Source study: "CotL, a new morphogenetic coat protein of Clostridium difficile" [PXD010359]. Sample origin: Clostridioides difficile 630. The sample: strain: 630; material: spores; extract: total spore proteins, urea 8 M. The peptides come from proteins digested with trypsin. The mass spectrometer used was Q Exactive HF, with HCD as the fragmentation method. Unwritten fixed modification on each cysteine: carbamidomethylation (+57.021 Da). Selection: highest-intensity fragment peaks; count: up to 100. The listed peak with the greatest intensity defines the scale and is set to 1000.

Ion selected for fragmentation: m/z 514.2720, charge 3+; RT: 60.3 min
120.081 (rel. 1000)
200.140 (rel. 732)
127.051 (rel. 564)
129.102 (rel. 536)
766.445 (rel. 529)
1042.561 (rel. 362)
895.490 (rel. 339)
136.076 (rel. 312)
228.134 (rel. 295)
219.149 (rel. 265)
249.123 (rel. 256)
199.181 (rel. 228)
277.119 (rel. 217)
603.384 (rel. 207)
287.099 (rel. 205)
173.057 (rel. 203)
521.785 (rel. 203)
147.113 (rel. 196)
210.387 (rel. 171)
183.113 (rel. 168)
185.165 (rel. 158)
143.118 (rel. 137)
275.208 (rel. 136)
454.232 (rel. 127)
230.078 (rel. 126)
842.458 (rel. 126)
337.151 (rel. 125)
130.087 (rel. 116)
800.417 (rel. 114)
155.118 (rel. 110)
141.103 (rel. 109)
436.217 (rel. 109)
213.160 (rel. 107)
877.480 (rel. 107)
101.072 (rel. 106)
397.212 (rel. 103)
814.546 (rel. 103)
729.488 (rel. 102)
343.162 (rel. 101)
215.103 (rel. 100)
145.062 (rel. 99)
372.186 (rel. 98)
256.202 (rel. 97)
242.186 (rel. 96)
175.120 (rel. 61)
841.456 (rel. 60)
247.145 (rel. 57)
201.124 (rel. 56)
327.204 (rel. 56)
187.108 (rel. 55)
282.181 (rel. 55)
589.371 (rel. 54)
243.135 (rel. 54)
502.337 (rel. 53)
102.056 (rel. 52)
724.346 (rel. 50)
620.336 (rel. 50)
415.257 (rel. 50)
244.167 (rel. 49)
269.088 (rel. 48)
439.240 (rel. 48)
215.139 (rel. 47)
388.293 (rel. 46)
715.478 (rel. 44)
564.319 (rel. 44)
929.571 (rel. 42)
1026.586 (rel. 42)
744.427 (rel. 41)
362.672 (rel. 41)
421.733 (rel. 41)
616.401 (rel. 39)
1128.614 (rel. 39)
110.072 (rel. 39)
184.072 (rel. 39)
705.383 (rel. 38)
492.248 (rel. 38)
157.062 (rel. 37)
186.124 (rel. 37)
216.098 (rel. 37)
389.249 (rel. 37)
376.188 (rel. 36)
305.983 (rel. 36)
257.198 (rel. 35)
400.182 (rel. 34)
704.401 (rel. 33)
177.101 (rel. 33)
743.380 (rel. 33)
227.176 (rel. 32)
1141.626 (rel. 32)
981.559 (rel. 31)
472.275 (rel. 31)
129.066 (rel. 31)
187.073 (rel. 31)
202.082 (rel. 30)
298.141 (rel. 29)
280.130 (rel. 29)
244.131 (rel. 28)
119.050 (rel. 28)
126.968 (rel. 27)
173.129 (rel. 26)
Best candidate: GDNLVFEYTNLKK (firm)
Modified residues: none
Calculated monoisotopic mass: 1539.7933 Da
Precursor mass error: +0.6 ppm
Intensity explained: 44%
Bond coverage: 11 of 12
Taxon: Clostridioides difficile
Order not shown by the fragments: G1-D2
Marked peaks: immonium E 102.06, immonium F 120.08, y1-H2O 129.10, y1-NH3 130.09, immonium Y 136.08, a2 145.06, y1 147.11, b2 173.06, y2-H2O 257.20, b3-H2O 269.09, y2 275.21, b3 287.10, int(NLV) 327.20, int(DNL) 343.16, a4 372.19, int(VFE) 376.19, y3 388.29, b4 400.18, y7-H2O^2+ 439.24, int(YTNL) 492.25, y4 502.34, y8^2+ 521.79, y5 603.38, y6 766.45, y7-H2O 877.48, y7 895.49, y8 1042.56, y9 1141.63
Apparently also in the isolation window: VDVVDILKK (2+), giving b2 215.10, y5 616.40, y6 715.48, y7 814.55, y8 929.57